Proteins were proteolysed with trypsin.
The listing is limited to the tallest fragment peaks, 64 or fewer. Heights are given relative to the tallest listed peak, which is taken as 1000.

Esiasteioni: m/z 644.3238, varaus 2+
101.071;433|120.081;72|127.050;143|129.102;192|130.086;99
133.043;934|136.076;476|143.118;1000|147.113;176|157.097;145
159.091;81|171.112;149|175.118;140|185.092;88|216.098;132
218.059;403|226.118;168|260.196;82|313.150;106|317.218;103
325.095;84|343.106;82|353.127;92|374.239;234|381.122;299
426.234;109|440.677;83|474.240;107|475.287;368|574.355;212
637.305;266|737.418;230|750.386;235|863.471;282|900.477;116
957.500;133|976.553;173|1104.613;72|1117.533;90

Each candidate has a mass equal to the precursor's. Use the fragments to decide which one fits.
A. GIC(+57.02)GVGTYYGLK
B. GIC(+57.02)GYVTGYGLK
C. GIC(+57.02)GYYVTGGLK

Answer: C

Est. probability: 0.99
Fragment annotation:
* 147.113 = y(1)
* 260.196 = y(2)
* 317.218 = y(3)
* 374.239 = y(4)
* 475.287 = y(5)
* 574.355 = y(6)
* 737.418 = y(7)
* 900.477 = y(8)
* 957.500 = y(9)
* 1117.533 = y(10)
* 171.112 = b(2)
* 129.102 = y(1)-H2O
* 130.086 = y(1)-NH3
* 143.118 = a(2)
* 216.098 = internal-TGG
* 218.059 = internal-C(+57.02)G
* 381.122 = internal-C(+57.02)GY
* 133.043 = imm C(cam)
* 136.076 = imm Y